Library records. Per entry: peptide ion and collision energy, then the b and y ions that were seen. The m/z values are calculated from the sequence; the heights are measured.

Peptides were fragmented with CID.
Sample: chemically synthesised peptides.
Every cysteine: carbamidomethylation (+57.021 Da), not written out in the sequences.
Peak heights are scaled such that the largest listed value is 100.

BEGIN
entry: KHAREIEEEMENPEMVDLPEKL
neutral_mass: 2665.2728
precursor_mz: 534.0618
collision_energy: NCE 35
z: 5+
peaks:
165.10 [1%] [b4+++] 169.10 [1%] [b3++]
195.12 [1%] [y3++] 208.12 [1%] [b5+++]
243.65 [38%] [y4++] 245.81 [1%] [b6+++]
247.15 [1%] [b4++] 260.20 [5%] [y2+]
266.16 [1%] [b2+] 300.19 [5%] [y5++]
311.67 [1%] [b5++] 331.84 [1%] [b8+++]
337.20 [1%] [b3+] 357.71 [2%] [y6++]
368.22 [1%] [b6++] 389.24 [5%] [y3+]
407.24 [2%] [y7++] 418.54 [3%] [b10+++]
432.74 [2%] [b7++] 472.76 [4%] [y8++]
486.29 [100%] [y4+] 497.26 [4%] [b8++]
537.28 [1%] [y9++] 574.93 [16%] [b14+++]
585.81 [35%] [y10++] 599.38 [6%] [y5+]
618.61 [24%] [b15+++] 622.34 [1%] [b5+]
627.30 [18%] [b10++] 642.83 [15%] [y11++]
651.63 [23%] [b16+++] 691.82 [32%] [b11++]
707.35 [5%] [y12++] 714.40 [8%] [y6+]
727.67 [25%] [b18+++] 735.43 [7%] [b6+]
748.84 [38%] [b12++] 772.87 [1%] [y13++]
777.37 [1%] [y19+++] 797.37 [2%] [b13++]
801.05 [1%] [y20+++] 813.47 [1%] [y7+]
837.39 [1%] [y14++] 845.73 [1%] [b21+++]
846.73 [1%] [y21+++] 861.89 [16%] [b14++]
927.41 [10%] [b15++] 944.51 [1%] [y8+]
966.43 [1%] [y16++] 976.95 [1%] [b16++]
1022.98 [1%] [y17++] 1034.46 [12%] [b17++]
1073.55 [1%] [y9+] 1091.00 [1%] [b18++]
1170.61 [1%] [y10+] 1204.05 [1%] [b20++]
1496.68 [1%] [b12+]
END

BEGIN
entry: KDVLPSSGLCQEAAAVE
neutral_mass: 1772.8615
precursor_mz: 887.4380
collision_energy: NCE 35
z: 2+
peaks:
247.13 [1%] [y2+] 318.17 [1%] [y3+]
343.20 [4%] [b3+] 389.20 [1%] [y4+]
449.26 [1%] [b9++] 456.28 [54%] [b4+]
460.24 [1%] [y5+] 529.27 [1%] [b10++]
553.33 [2%] [b5+] 589.28 [1%] [y6+]
593.30 [1%] [b11++] 640.37 [4%] [b6+]
693.34 [4%] [b13++] 717.34 [2%] [y7+]
727.40 [6%] [b7+] 728.86 [9%] [b14++]
764.38 [58%] [b15++] 784.42 [2%] [b8+]
813.91 [100%] [b16++] 877.37 [2%] [y8+]
897.50 [7%] [b9+] 990.46 [1%] [y9+]
1047.48 [2%] [y10+] 1057.53 [4%] [b10+]
1134.51 [2%] [y11+] 1185.59 [7%] [b11+]
1221.54 [1%] [y12+] 1314.64 [5%] [b12+]
1318.59 [39%] [y13+] 1385.67 [8%] [b13+]
1431.68 [3%] [y14+] 1456.71 [10%] [b14+]
1527.75 [8%] [b15+] 1530.75 [1%] [y15+]
1626.82 [1%] [b16+]
END

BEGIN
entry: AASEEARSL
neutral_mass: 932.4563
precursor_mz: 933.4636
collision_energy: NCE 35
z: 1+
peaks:
359.16 [2%] [b4+] 375.24 [6%] [y3+]
446.27 [100%] [y4+] 488.20 [9%] [b5+]
559.24 [9%] [b6+] 575.31 [64%] [y5+]
704.36 [8%] [y6+] 715.34 [97%] [b7+]
791.39 [16%] [y7+] 802.37 [34%] [b8+]
862.43 [6%] [y8+]
END

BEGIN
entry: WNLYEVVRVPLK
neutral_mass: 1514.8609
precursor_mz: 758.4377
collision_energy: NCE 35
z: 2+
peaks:
260.20 [3%] [y2+] 301.13 [37%] [b2+]
356.25 [1%] [y6++] 357.25 [51%] [y3+]
414.21 [25%] [b3+] 456.32 [21%] [y4+]
470.30 [1%] [y8++] 530.78 [7%] [b8++]
551.83 [6%] [y9++] 577.28 [5%] [b4+]
580.32 [3%] [b9++] 608.38 [47%] [y10++]
612.42 [60%] [y5+] 628.84 [8%] [b10++]
665.40 [25%] [y11++] 685.39 [5%] [b11++]
706.32 [9%] [b5+] 711.49 [57%] [y6+]
805.39 [10%] [b6+] 810.56 [58%] [y7+]
904.46 [8%] [b7+] 939.60 [77%] [y8+]
1060.56 [41%] [b8+] 1102.66 [80%] [y9+]
1159.63 [100%] [b9+] 1215.75 [34%] [y10+]
1256.68 [1%] [b10+] 1329.79 [4%] [y11+]
1369.76 [25%] [b11+]
END

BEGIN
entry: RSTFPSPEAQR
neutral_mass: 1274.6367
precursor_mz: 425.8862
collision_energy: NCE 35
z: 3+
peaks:
152.09 [1%] [y2++] 173.10 [3%] [b3++]
175.12 [2%] [y1+] 187.61 [1%] [y3++]
244.14 [1%] [b2+] 246.63 [1%] [b4++]
252.13 [1%] [y4++] 295.16 [11%] [b5++]
300.66 [100%] [y5++] 303.18 [4%] [y2+]
338.67 [68%] [b6++] 344.17 [1%] [y6++]
345.19 [4%] [b3+] 374.21 [14%] [y3+]
387.20 [2%] [b7++] 392.70 [26%] [y7++]
451.72 [4%] [b8++] 466.24 [1%] [y8++]
487.24 [2%] [b9++] 492.26 [49%] [b4+]
503.26 [12%] [y4+] 551.27 [2%] [b10++]
560.28 [1%] [y10++] 589.31 [1%] [b5+]
600.31 [54%] [y5+] 676.34 [48%] [b6+]
687.34 [5%] [y6+] 773.39 [1%] [b7+]
784.39 [1%] [y7+] 902.44 [1%] [b8+]
931.46 [1%] [y8+]
END

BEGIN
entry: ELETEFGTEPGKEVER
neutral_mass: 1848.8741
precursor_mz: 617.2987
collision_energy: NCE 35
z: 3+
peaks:
175.12 [1%] [y1+] 202.12 [1%] [y3++]
243.13 [5%] [b2+] 304.16 [3%] [y2+]
359.20 [5%] [y6++] 372.18 [5%] [b3+]
403.23 [5%] [y3+] 407.72 [36%] [y7++]
472.25 [16%] [y8++] 473.22 [8%] [b4+]
522.77 [19%] [y9++] 532.27 [15%] [y4+]
551.28 [100%] [y10++] 602.27 [19%] [b5+]
624.81 [80%] [y11++] 660.37 [3%] [y5+]
689.34 [83%] [y12++] 717.39 [12%] [y6+]
724.33 [2%] [b13++] 739.86 [98%] [y13++]
749.34 [3%] [b6+] 773.87 [3%] [b14++]
804.38 [61%] [y14++] 806.36 [5%] [b7+]
814.44 [19%] [y7+] 838.39 [1%] [b15++]
860.92 [4%] [y15++] 907.40 [1%] [b8+]
943.48 [2%] [y8+] 1036.45 [1%] [b9+]
1044.53 [1%] [y9+] 1101.55 [1%] [y10+]
1133.50 [1%] [b10+] 1318.62 [1%] [b12+]
END